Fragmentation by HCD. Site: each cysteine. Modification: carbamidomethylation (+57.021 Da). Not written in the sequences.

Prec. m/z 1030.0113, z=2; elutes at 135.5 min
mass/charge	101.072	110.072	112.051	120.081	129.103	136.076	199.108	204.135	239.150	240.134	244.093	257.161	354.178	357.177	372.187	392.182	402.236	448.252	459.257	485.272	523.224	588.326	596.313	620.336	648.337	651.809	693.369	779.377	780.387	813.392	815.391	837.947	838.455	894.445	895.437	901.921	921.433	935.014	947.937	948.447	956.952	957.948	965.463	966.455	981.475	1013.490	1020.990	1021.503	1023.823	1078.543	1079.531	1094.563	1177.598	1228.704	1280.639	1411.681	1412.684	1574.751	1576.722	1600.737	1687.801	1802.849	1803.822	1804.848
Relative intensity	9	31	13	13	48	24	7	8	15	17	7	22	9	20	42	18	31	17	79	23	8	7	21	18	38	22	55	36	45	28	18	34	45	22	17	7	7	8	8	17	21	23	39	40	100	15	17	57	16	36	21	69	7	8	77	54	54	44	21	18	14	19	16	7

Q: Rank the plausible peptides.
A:
1. KQDLYMWLSNSPHGPSAK	high, 99%

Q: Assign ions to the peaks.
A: 101.072 -> Imm-Q | 110.072 -> Imm-H | 129.103 -> y1-H2O | 136.076 -> Imm-Y | 239.150 -> b2-H2O | 240.134 -> b2-NH3 | 244.093 -> internal QD | 257.161 -> b2 | 354.178 -> b3-H2O | 357.177 -> internal QDL | 372.187 -> b3 | 392.182 -> internal DLY | 402.236 -> y4 | 459.257 -> y5 | 485.272 -> b4 | 523.224 -> internal DLYM | 596.313 -> y6 | 620.336 -> a5 | 648.337 -> b5 | 693.369 -> y7 | 779.377 -> b6 | 894.445 -> y9 | 901.921 -> y16++ | 921.433 -> b16++ | 947.937 -> b17-H2O++ | 948.447 -> b17-H2O++ isotope | 956.952 -> b17++ | 965.463 -> b7 | 981.475 -> y10 | 1020.990 -> parent-H2O++ | 1021.503 -> parent-NH3++ | 1078.543 -> b8 | 1094.563 -> y11 | 1280.639 -> y12 | 1411.681 -> y13 | 1412.684 -> y13 isotope | 1574.751 -> y14 | 1600.737 -> b13 | 1687.801 -> y15 | 1802.849 -> y16

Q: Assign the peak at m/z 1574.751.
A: The ion y14 accounts for m/z 1574.751: the last 14 residues (YMWLSNSPHGPSAK), charge 1+.